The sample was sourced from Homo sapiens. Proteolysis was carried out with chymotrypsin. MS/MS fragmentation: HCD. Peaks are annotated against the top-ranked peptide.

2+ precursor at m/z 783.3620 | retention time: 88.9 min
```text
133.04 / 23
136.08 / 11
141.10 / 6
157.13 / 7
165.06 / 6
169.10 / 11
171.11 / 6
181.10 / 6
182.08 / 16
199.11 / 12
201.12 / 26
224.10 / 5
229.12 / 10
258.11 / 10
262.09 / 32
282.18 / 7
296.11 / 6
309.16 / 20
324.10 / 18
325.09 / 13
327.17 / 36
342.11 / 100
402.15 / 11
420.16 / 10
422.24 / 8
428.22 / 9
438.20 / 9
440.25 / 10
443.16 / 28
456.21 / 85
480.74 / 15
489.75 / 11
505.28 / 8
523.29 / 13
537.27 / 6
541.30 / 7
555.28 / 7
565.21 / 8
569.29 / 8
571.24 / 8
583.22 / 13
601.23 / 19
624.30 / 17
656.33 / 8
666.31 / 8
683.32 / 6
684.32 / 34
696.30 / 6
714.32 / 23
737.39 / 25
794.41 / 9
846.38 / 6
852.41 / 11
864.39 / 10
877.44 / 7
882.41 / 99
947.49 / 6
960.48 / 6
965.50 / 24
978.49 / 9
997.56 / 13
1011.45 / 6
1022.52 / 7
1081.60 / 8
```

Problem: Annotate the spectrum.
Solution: 182.08 y1 +Y; 342.11 y2 +C[Carbamidomethyl]; 443.16 y3 +T; 601.23 y5 +GT; 714.32 y6 +L; 882.41 y8 +PA; 1011.45 y9 +E; 229.12 b2 +DL; 555.28 b5 +PTQ; 684.32 b6 +E; 852.41 b8 +PA; 965.50 b9 +L; 1022.52 b10 +G; 324.10 y2-H2O; 583.22 y5-H2O; 696.30 y6-H2O; 864.39 y8-H2O; 537.27 b5-H2O; 666.31 b6-H2O; 947.49 b9-H2O; 201.12 a2; 656.33 a6; 141.10 internal-PA-CO; 169.10 internal-PA; 171.11 internal-LG; 181.10 internal-PT-H2O; 199.11 internal-PT; 258.11 internal-QE; 262.09 internal-TC[Carbamidomethyl]; 282.18 internal-PAL; 309.16 internal-PTQ-H2O; 327.17 internal-PTQ; 420.16 internal-GTTC[Carbamidomethyl]; 440.25 internal-LPTQ; 456.21 internal-PTQE; 541.30 internal-PALGTT; 624.30 internal-PTQEPA; 133.04 imm. C(cam); 136.08 imm. Y

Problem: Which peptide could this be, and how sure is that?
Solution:
1. DLPTQEPALGTTC[Carbamidomethyl]Y (0.99)